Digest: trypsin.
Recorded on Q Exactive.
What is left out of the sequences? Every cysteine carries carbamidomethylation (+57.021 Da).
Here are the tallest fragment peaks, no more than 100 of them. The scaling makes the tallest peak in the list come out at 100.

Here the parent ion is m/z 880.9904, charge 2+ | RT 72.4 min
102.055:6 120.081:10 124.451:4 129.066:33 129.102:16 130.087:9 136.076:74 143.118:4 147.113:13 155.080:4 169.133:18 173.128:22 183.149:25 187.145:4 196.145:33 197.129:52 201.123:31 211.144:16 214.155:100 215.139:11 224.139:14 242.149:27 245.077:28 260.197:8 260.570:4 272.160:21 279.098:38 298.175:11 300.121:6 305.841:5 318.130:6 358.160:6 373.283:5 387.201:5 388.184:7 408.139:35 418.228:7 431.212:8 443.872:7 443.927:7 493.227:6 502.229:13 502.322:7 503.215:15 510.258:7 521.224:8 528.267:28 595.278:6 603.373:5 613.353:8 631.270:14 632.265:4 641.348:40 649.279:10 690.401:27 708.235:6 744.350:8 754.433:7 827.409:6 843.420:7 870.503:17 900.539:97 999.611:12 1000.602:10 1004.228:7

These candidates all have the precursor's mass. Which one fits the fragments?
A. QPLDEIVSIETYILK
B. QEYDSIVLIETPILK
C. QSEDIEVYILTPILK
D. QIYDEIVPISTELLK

Result: D, QIYDEIVPISTELLK.

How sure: 99%
Peak identities: 147.113 (y1) | 260.197 (y2) | 373.283 (y3) | 502.322 (y4) | 603.373 (y5) | 690.401 (y6) | 900.539 (y8) | 999.611 (y9) | 242.149 (b2) | 649.279 (b5) | 129.102 (y1-H2O) | 130.087 (y1-NH3) | 224.139 (b2-H2O) | 387.201 (b3-H2O) | 388.184 (b3-NH3) | 502.229 (b4-H2O) | 503.215 (b4-NH3) | 631.270 (b5-H2O) | 632.265 (b5-NH3) | 744.350 (b6-H2O) | 843.420 (b7-H2O) | 214.155 (a2) | 169.133 (int(VP-CO)) | 173.128 (int(IS-CO)) | 183.149 (int(PI-CO)) | 197.129 (int(VP)) | 201.123 (int(IS)) | 211.144 (int(PI)) | 245.077 (int(DE)) | 279.098 (int(YD)) | 298.175 (int(PIS)) | 300.121 (int(STE-H2O)) | 318.130 (int(STE)) | 358.160 (int(DEI)) | 408.139 (int(YDE)) | 431.212 (int(ISTE)) | 521.224 (int(IYDE)) | 528.267 (int(PISTE)) | 641.348 (int(PISTEL)) | 102.055 (immonium E) | 136.076 (immonium Y)